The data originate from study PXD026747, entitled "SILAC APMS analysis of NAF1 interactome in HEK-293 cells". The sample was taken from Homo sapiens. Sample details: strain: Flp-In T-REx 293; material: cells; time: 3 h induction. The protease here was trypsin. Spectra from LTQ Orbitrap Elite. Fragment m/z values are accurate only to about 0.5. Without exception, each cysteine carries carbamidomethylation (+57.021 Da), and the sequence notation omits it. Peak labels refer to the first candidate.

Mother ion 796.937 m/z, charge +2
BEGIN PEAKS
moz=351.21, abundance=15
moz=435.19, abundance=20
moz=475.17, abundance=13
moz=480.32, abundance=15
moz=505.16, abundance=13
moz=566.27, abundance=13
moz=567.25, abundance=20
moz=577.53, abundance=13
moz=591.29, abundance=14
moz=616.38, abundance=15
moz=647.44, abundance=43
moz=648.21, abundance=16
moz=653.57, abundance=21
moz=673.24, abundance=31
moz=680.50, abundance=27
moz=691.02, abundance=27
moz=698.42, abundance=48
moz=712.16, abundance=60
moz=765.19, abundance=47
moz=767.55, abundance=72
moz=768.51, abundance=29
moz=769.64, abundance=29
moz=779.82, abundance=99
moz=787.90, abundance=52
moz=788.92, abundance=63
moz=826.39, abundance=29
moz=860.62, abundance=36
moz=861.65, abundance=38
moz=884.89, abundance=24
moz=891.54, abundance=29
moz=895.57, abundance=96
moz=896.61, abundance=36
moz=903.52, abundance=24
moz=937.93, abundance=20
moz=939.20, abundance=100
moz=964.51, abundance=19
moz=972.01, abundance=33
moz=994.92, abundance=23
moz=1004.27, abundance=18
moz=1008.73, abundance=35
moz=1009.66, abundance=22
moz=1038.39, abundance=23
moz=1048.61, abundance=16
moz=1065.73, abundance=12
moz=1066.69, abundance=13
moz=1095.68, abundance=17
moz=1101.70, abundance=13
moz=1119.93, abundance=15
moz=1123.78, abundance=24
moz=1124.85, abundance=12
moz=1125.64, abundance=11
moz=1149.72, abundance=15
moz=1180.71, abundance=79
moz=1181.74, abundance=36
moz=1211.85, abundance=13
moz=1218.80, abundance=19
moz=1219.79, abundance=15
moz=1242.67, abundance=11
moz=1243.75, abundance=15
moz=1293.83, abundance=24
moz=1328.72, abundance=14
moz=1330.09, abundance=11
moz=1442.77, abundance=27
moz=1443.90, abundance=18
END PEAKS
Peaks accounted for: 351.21: y3 +SIK[+4.0251], 480.32: y4 +E, 680.50: y6 +SI, 767.55: y7 +S, 895.57: y8 +Q, 1008.73: y9 +I, 1123.78: y10 +D, 1180.71: y11 +G, 1293.83: y12 +L, 647.44: y12^2, 712.16: y13^2 +E, 698.42: b7, 826.39: b8 +Q, 1242.67: b12, 1442.77: b14 +SI, 567.25: b6-18, 1095.68: b11-18, 787.90: parent-18^2, 896.61: y8 13C, 1009.66: y9 13C, 1124.85: y10 13C, 1181.74: y11 13C, 1443.90: b14 13C
Interpretation: GIELGDIQSSIESIK[+4.0251]
How sure: 99%
Competing matches: nothing close
Mods: a SILAC label on K15 | Chemical formula: C68H113[2H]4N17O26 | Calculated mass: 1591.8607 Da | Share of listed intensity explained: 44% | Measured neutral mass: 1591.859 Da